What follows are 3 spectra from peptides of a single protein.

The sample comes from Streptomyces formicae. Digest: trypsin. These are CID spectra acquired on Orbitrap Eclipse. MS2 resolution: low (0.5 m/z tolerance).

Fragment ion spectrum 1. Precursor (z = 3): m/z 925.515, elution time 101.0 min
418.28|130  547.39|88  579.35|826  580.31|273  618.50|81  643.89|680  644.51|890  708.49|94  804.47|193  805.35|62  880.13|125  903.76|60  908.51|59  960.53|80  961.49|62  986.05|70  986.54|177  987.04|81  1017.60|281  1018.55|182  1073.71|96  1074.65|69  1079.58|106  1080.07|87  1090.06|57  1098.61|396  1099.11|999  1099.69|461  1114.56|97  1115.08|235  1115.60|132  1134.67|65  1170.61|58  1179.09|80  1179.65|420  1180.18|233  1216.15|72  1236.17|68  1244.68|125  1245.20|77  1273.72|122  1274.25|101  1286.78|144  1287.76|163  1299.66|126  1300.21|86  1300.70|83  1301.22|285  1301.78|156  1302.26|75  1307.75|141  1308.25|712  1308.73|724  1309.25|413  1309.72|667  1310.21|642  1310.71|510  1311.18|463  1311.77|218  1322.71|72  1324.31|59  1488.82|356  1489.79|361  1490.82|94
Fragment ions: 579.35 (y5) | 1017.60 (y9) | 1286.78 (y11 +LR) | 643.89 (y11(2+)) | 986.54 (y18(2+)) | 1079.58 (y20(2+) +GE) | 1115.08 (y21(2+) +A) | 1179.09 (y22(2+) +E) | 418.28 (b1 +[TMTpro]-I) | 547.39 (b2 +E) | 618.50 (b3 +A) | 804.47 (b5 +GE) | 960.53 (b7 +VG) | 1073.71 (b8 +I) | 1488.82 (b12) | 1098.61 (b18(2+)) | 1216.15 (b20(2+) +AY) | 580.31 (y5+i) | 805.35 (b5+i) | 961.49 (b7+i) | 1018.55 (y9+i) | 1074.65 (b8+i) | 1489.79 (b12+i)
Peptide call: [TMTpro]-IEAGEVGISVNDLRPLLDAYGIR
ID confidence: confident
Also possible: none

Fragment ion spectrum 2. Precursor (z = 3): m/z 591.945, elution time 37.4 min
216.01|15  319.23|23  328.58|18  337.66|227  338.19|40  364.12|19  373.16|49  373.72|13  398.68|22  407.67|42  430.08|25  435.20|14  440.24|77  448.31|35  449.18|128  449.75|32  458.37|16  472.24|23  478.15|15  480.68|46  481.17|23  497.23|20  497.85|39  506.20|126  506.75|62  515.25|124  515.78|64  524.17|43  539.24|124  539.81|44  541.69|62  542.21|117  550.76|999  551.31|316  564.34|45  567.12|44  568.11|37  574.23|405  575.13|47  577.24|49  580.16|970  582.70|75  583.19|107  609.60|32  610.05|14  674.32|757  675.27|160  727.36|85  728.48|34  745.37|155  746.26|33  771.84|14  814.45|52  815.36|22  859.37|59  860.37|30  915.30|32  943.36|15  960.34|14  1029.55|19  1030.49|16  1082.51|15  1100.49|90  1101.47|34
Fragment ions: 319.23 (y3 +SGR) | 448.31 (y4 +E) | 577.24 (y5 +E) | 674.32 (y6 +P) | 337.66 (y6(2+)) | 745.37 (y7 +A) | 373.16 (y7(2+)) | 859.37 (y8 +N) | 480.68 (y9(2+) +T) | 524.17 (y10(2+) +S) | 564.34 (b3 +[TMTpro]-GDS) | 727.36 (b4 +Y) | 814.45 (b5 +S) | 915.30 (b6 +T) | 1100.49 (b8 +NA) | 550.76 (b8(2+)) | 506.20 (b7-H2O(2+)) | 449.18 (a2) | 515.25 (b7(2+) or y10-H2O(2+)) | 542.21 (b8-H2O(2+) or b8-NH3(2+)) | 675.27 (y6+i) | 746.26 (y7+i) | 815.36 (b5+i) | 860.37 (y8+i) | 1101.47 (b8+i)
Peptide call: [TMTpro]-GDSYSTNAPEESGR
ID confidence: confident
Also possible: none

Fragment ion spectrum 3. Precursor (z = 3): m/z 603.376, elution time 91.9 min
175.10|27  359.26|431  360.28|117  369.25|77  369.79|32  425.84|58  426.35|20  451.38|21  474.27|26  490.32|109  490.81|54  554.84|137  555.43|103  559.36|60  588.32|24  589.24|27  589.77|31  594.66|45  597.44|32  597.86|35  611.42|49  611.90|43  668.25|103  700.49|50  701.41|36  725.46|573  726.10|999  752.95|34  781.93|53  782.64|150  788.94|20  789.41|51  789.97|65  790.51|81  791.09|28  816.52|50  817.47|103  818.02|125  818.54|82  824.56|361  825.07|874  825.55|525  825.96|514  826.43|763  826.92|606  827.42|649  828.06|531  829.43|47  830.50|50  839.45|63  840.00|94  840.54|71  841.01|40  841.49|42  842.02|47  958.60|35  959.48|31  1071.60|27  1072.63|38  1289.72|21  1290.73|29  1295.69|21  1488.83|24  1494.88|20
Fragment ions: 175.10 (y1 +R) | 359.26 (y3 +LA) | 474.27 (y4 +D) | 700.49 (y6 +LL) | 829.43 (y7 +E) | 958.60 (y8 +E) | 1071.60 (y9 +I) | 369.25 (b1(2+) +[TMTpro]-K[TMTpro]) | 425.84 (b2(2+) +I) | 490.32 (b3(2+) +E) | 554.84 (b4(2+) +E) | 611.42 (b5(2+) +L) | 668.25 (b6(2+) +L) | 725.46 (b7(2+) +D) | 781.93 (b8(2+) +L) | 817.47 (b9(2+) +A) | 597.44 (precursor-H2O(3+)) | 360.28 (y3+i)
Peptide call: [TMTpro]-K[TMTpro]IEELLDLAR
ID confidence: confident
Also possible: none

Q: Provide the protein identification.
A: DNA-binding protein in cluster with Type I restriction-modification system (KY5_2653c, A0A291Q7G7).

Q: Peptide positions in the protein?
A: IEAGEVGISVNDLRPLLDAYGIR (45-67), KIEELLDLAR (71-80), GDSYSTNAPEESGR (240-253).

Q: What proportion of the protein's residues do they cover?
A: Coverage: 47 of 298 residues, 16%.